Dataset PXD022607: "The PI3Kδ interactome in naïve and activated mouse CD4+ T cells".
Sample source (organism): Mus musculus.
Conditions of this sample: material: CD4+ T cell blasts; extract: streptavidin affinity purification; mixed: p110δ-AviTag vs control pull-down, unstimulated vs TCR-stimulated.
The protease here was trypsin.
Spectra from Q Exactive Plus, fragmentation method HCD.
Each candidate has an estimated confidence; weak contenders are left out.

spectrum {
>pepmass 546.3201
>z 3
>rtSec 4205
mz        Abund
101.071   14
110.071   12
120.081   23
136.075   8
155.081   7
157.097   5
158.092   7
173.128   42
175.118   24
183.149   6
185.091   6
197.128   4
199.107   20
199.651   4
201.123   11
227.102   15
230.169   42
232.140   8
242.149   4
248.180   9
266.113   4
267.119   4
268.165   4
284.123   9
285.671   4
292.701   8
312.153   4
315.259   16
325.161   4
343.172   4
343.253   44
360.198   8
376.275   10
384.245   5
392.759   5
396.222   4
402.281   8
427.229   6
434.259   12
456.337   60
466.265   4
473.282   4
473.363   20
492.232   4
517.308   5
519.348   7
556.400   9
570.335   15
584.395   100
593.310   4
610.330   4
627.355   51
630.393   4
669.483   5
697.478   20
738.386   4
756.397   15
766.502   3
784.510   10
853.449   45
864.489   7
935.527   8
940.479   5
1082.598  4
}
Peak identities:
ion	m/z
immonium Q	101.07
int(GP)	155.08
int(SP-CO)	157.10
y1-NH3	158.09
int(IS-CO)	173.13
y1	175.12
int(SP)	185.09
int(PE-CO)	199.11
int(IS)	201.12
int(PE)	227.10
tag ion	230.17
y2	232.14
int(LQ)	242.15
int(PEG-H2O)	266.11
int(GPL)	268.17
int(PEG)	284.12
y5++	285.67
a1	315.26
y3-NH3	343.17
b1	343.25
y3	360.20
int(GPLQ)	396.22
y8++	427.23
b2	456.34
y4	473.28
a3	556.40
y5	570.34
b3	584.40
y6-NH3	610.33
y6	627.36
a4	669.48
b4	697.48
y7-H2O	738.39
y7	756.40
b5-H2O	766.50
b5	784.51
y8	853.45
y9	940.48
Assignment: (+229.16)-ILQISPEGPLQGR (confidence 0.99)
Mods: a TMT 6/10/11-plex tag on the N-terminus
Precursor error: -7.7 ppm
Share of listed intensity explained: 77%
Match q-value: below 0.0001
From protein: Dedicator of cytokinesis protein 10 (Dock10, Q8BZN6)
Residues: 288-300
Protein's organism: Mus musculus